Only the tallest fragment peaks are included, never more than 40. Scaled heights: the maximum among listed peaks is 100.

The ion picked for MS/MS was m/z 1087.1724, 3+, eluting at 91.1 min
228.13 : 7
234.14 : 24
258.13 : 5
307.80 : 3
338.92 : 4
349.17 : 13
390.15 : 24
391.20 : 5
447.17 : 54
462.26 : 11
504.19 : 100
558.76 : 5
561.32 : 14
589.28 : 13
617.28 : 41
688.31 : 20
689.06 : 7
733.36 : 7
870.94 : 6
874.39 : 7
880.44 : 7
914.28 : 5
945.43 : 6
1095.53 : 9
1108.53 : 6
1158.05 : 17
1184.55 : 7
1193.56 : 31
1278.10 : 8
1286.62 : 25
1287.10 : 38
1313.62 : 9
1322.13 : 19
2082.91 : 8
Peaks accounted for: 234.14 is y2, 349.17 is y3, 462.26 is y4, 561.32 is y5, 880.44 is y8, 1095.53 is y10, 870.94 is y15(2+), 1158.05 is y20(2+), 1193.56 is y21(2+), 1322.13 is y23(2+), 390.15 is b3, 447.17 is b4, 504.19 is b5, 617.28 is b6, 688.31 is b7, 874.39 is b8, 945.43 is b9, 1184.55 is y21-18(2+), 1278.10 is y22-17(2+), 1313.62 is y23-17(2+), 589.28 is a6, 228.13 is int(GGL), 258.13 is int(AW)
Rank 1: C(pyrocam)FVGGLAWATNDEDLQRTFSQFGDVIDSK (70%)

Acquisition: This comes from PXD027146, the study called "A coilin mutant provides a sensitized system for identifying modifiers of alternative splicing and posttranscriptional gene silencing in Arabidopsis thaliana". Organism(s): Arabidopsis thaliana. 2-week-old seedlings ground in liquid nitrogen, extracted in SPII+ buffer, anti-FLAG M2 or RFP-trap magnetic bead IP; digested peptides run on an Ultimate 3000 nanoLC with a 90 min gradient on a Q Exactive; Proteome Discoverer search against Araport11. Experimental condition: strain: Col-0; material: seedlings; time: 2 weeks old. For digestion, trypsin was used. The fragmentation method was HCD, and the measurements were made on Q Exactive.